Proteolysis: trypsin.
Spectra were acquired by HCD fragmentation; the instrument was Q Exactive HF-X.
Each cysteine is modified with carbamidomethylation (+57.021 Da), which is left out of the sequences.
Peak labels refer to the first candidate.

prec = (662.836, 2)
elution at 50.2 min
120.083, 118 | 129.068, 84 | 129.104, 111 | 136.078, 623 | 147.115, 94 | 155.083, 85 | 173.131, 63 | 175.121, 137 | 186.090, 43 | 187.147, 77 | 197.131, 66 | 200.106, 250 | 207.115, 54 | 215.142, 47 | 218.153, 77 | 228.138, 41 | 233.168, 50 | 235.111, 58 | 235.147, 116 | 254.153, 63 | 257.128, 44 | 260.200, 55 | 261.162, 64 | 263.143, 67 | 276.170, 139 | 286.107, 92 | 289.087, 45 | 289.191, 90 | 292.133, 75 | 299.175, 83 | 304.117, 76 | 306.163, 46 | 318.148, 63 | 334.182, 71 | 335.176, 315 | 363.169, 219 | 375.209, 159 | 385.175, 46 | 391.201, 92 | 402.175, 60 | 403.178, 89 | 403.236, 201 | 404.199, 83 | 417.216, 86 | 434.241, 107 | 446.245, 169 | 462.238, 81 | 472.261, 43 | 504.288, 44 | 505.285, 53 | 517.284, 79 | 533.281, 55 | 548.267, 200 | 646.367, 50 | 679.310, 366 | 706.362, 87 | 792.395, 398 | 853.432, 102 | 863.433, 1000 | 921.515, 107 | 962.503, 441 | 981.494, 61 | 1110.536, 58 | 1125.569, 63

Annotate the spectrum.
y1 +R at 175.121 | y2 +M at 306.163 | y4 +NQ at 548.267 | y5 +M at 679.310 | y6 +L at 792.395 | y7 +A at 863.433 | y8 +V at 962.503 | y9 +Y at 1125.569 | b2 +AG at 129.068 | b3 +A at 200.106 | b4 +Y at 363.169 | b5 +V at 462.238 | b6 +A at 533.281 | b7 +L at 646.367 | a4 at 335.176 | a6 at 505.285 | int. AY-CO at 207.115 | int. AY at 235.111 | int. YV-CO at 235.147 | int. YV at 263.143 | int. GAY at 292.133 | int. AYV at 334.182 | int. GAYV at 391.201 | immonium Y at 136.078

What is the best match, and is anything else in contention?
1. AGAYVALMNQMR (0.99)

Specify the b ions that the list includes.
b2, b3, b4, b5, b6 and b7.

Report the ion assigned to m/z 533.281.
At m/z 533.281 the ion is b6, which denotes the first 6 residues (AGAYVA), charge 1+.

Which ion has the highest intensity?
Peak m/z 863.433 -> y7: the last 7 residues (ALMNQMR), charge 1+.